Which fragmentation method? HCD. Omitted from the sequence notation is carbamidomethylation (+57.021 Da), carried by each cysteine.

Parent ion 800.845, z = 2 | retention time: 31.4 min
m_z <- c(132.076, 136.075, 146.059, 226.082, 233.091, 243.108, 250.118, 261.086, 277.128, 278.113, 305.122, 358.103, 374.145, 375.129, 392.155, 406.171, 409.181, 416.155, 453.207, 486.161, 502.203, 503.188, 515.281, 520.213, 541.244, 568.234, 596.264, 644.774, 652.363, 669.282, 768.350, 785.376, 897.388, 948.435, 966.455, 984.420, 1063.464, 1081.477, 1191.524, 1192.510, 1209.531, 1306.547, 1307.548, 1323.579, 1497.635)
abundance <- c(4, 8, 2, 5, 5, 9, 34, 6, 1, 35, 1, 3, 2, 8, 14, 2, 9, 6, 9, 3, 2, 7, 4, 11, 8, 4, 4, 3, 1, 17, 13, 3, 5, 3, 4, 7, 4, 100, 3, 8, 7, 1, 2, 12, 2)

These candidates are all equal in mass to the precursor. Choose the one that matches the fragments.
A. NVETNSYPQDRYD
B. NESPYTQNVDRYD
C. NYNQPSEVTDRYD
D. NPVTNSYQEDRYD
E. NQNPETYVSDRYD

Result: C, NYNQPSEVTDRYD.

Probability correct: 0.99
Peak assignments: 453.207: y3+; 568.234: y4+; 669.282: y5+; 768.350: y6+; 897.388: y7+; 984.420: y8+; 1081.477: y9+; 541.244: y9++; 1209.531: y10+; 1323.579: y11+; 278.113: b2+; 392.155: b3+; 520.213: b4+; 1063.464: y9-H2O+; 1191.524: y10-H2O+; 1192.510: y10-NH3+; 596.264: y10-H2O++; 1306.547: y11-NH3+; 261.086: b2-NH3+; 374.145: b3-H2O+; 375.129: b3-NH3+; 502.203: b4-H2O+; 503.188: b4-NH3+; 250.118: a2+; 243.108: NQ internal; 406.171: YNQ internal; 136.075: Imm-Y